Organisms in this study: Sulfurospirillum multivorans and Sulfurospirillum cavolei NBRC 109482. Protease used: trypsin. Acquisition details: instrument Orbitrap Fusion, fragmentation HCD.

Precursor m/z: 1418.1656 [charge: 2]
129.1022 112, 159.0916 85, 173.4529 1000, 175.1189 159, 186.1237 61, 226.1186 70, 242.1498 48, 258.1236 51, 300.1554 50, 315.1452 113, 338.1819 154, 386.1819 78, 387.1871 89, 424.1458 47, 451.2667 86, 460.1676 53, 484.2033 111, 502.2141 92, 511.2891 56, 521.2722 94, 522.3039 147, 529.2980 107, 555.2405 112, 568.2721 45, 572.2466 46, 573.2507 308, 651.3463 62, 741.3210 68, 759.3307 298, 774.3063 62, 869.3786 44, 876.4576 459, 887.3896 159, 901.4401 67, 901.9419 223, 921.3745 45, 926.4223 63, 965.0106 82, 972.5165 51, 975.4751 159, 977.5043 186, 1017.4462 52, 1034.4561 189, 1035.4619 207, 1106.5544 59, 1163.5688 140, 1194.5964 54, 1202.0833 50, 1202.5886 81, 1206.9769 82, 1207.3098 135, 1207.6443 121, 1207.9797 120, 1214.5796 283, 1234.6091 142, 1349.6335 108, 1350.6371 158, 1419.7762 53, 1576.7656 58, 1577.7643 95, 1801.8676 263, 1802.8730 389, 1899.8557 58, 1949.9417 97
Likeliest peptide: SDIADAWQFPQGGIDAGETPQEALYR, 99%
Modifications: none
Calculated monoisotopic mass: 2834.3148 Da
Precursor mass error: +0.7 ppm
Bond coverage: 18 of 25
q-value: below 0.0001
Organism: Sulfurospirillum multivorans
Observed mass: 2834.317 Da
Stretches of unproven order: S1-A4, P10-Q11, G12-I14, P20-Q21
Explained peaks:
- imm. W, 159.09
- y1, 175.12
- int PQ, 226.12
- int AW, 258.12
- int DIA, 300.16
- int WQ, 315.15
- y2, 338.18
- int AWQ, 386.18
- b4, 387.19
- y3, 451.27
- b5-H2O, 484.20
- b5, 502.21
- y4, 522.30
- b6-H2O, 555.24
- int PQGGID, 568.27
- b6, 573.25
- y5, 651.35
- b7-H2O, 741.32
- b7, 759.33
- b8-H2O, 869.38
- y7, 876.46
- b8, 887.39
- y17++, 901.44
- y8, 977.50
- b9, 1034.46
- b9 M+1, 1035.46
- y9, 1106.55
- y10, 1163.57
- y11, 1234.61
- y12, 1349.63
- y12 M+1, 1350.64
- y15, 1576.77
- y15 M+1, 1577.76
- y17, 1801.87
- y17 M+1, 1802.87